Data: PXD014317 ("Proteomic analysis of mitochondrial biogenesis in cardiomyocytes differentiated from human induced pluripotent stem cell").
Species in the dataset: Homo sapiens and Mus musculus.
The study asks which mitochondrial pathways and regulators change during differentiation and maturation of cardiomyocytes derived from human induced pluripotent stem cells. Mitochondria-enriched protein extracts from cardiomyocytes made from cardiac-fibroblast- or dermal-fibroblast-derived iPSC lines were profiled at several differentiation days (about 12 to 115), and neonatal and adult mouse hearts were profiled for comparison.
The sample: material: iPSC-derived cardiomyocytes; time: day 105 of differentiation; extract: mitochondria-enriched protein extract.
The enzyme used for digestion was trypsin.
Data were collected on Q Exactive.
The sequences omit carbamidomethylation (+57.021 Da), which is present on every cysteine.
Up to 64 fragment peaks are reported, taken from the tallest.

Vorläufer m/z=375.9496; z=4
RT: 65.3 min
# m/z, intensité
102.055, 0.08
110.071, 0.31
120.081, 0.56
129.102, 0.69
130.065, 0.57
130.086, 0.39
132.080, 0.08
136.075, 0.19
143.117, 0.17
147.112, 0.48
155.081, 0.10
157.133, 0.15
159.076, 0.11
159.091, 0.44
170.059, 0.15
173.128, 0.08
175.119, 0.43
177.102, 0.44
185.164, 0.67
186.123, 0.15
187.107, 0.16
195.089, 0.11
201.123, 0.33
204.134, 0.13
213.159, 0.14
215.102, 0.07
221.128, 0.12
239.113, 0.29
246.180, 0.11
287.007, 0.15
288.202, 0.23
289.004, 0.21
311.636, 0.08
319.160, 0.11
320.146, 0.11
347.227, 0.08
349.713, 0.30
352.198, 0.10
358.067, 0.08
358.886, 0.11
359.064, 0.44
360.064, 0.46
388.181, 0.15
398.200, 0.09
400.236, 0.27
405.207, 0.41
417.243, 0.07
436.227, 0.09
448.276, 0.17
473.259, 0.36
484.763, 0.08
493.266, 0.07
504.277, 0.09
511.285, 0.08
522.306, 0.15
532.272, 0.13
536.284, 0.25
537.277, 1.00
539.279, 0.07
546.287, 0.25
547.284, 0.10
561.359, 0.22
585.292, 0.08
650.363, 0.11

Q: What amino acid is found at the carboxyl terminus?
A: The residue is lysine (K).

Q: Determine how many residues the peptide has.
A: It contains 13 residues.

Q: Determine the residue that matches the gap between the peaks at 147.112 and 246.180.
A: Peak-to-peak difference 99.068; matches valine (V), residue mass 99.068.

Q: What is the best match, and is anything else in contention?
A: KGSDQWTHITTVK
Reliability: almost certain

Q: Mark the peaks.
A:
129.10: y1-H2O
147.11: y1
159.09: imm W
130.09: y1-NH3
110.07: imm H
349.71: y6^2
400.24: y7^2
561.36: y5
448.28: y4
388.18: b4
186.12: b2
246.18: y2
352.20: internal THI
347.23: y3
484.76: y8-NH3^2

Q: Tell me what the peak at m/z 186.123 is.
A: The ion at m/z 186.123 is b2, corresponding to the first 2 residues (KG), charge 1+.

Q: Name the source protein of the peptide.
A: Titin (TTN, Q8WZ42, Homo sapiens), residues 21933 to 21945.